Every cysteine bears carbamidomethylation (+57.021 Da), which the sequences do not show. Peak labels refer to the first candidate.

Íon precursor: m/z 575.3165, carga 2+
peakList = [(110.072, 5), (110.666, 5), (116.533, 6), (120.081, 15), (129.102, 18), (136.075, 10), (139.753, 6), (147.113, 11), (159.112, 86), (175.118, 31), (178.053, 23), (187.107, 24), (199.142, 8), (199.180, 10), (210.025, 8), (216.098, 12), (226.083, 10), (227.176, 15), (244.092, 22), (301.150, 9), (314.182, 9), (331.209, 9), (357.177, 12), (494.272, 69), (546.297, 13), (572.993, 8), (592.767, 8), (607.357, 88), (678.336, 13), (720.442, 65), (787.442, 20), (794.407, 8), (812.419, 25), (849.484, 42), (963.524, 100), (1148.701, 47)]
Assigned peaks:
y1	175.118
y2	331.209
y3	494.272
y4	607.357
y5	720.442
y6	849.484
y7	963.524
b2	187.107
b3	301.150
y2-17	314.182
a2	159.112
LI-28 internal	199.180
NE-28 internal	216.098
NE-18 internal	226.083
LI internal	227.176
NE internal	244.092
NEL internal	357.177
immonium Y	136.075
Proposed sequence: SVNELIYK(fo)R [probable, 90%]
Elemental formula: C51H84N14O16
Precursor mass error: -0.5 ppm
Share of listed intensity explained: 72%
Bond coverage: 7 of 8
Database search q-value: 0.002
Species: Homo sapiens
Precursor neutral mass: 1148.618 Da
Residues whose order the peaks leave open: S1-V2

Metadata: The specimen is from Homo sapiens. The study asks which proteins bind the E3 ubiquitin ligase RNF187 in human spermatogonial stem cells. A human spermatogonial stem cell line was transfected with either a GFP control plasmid or a Flag-RNF187 plasmid. Anti-Flag immunoprecipitates were analysed by in-gel digestion and label-free LC-MS/MS. Anti-Flag immunoprecipitation from transfected SSC lysates; SDS-PAGE, in-gel DTT/IAA reduction-alkylation, trypsin digestion, StageTip desalting; nano-LC (Easy-nLC 1200, C18 75 µm x 160 mm) on Orbitrap Fusion Lumos, DDA, HCD, label-free. The sample: strain: human spermatogonial stem cell line; material: cell lysate immunoprecipitate; treatment: Flag-RNF187 bait (anti-Flag IP); genotype: overexpression of Flag-RNF187; medium: DMEM/F-12 with 10% FBS; extract: anti-Flag immunoprecipitation, in-gel tryptic digest. The protein sample was treated with trypsin for digestion. The data come from Orbitrap Fusion Lumos. These are deconvoluted peaks, so an ion of higher charge, the precursor included, can appear at its 1+ m/z.